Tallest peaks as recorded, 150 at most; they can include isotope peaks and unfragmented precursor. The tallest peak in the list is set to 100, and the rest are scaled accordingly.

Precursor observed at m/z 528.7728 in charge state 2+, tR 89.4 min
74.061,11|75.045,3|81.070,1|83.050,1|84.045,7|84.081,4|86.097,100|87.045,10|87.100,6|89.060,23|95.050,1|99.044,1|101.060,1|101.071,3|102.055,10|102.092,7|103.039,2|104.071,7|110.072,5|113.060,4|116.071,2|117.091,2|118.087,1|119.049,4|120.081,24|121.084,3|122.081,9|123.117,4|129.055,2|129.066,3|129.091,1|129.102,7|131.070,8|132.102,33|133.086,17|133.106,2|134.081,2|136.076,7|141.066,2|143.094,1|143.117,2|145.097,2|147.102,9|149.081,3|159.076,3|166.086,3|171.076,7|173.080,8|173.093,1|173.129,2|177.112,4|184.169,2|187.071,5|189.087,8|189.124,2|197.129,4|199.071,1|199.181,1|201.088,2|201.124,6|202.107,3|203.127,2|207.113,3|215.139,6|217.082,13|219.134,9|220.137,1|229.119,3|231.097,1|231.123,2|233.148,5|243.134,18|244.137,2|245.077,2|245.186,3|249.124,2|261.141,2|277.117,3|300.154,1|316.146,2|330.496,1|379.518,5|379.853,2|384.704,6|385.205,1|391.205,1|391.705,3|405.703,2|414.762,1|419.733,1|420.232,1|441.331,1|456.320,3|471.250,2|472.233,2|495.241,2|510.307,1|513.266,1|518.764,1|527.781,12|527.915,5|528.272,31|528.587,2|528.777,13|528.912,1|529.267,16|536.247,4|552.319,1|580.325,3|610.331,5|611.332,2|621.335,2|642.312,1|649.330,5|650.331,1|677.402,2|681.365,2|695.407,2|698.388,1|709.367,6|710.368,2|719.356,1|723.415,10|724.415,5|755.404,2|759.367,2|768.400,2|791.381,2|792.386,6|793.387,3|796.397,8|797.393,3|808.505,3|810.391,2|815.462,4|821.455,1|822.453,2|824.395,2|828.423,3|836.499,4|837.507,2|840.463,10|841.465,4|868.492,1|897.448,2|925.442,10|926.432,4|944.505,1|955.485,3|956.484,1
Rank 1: TDYRIFEL
Confidence in the match: high, 99%
Modified residues: none
Mass error: +2.2 ppm
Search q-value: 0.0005
Protein match: LIM domain-binding protein 1 (LDB1, Q86U70)
Protein positions: 67-74
Protein's organism: Homo sapiens
Order taken from the database: none
Assigned peaks: 74.061 is a1+ | 84.045 is Imm-E-H2O | 86.097 is Imm-L/I | 87.100 is Imm-L/I isotope | 102.055 is Imm-E | 120.081 is Imm-F | 121.084 is Imm-F isotope | 132.102 is y1+ | 133.106 is y1+ isotope | 136.076 is Imm-Y | 189.087 is a2+ | 199.071 is b2-H2O+ | 217.082 is b2+ | 243.134 is y2-H2O+ | 244.137 is y2-H2O+ isotope | 249.124 is int. FE-CO | 261.141 is y2+ | 277.117 is int. FE | 536.247 is b4+ | 580.325 is int. YRIF | 621.335 is a5+ | 649.330 is b5+ | 650.331 is b5+ isotope | 677.402 is y5+ | 768.400 is a6+ | 796.397 is b6+ | 822.453 is y6-H2O+ | 840.463 is y6+ | 841.465 is y6+ isotope | 897.448 is a7+ | 925.442 is b7+ | 955.485 is y7+ | 956.484 is y7+ isotope

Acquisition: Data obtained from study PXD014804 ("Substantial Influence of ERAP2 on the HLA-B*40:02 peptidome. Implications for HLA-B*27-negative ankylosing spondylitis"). Origin (species): Homo sapiens. Experimental condition: strain: HMy2.C1R transfected with HLA-B*40:02; material: B lymphoblastoid cells; extract: HLA class I-bound peptides (W6/32 immunoaffinity, acid elution). Enzyme: none (no digestion step). MS instrument: Q Exactive | fragmentation: HCD.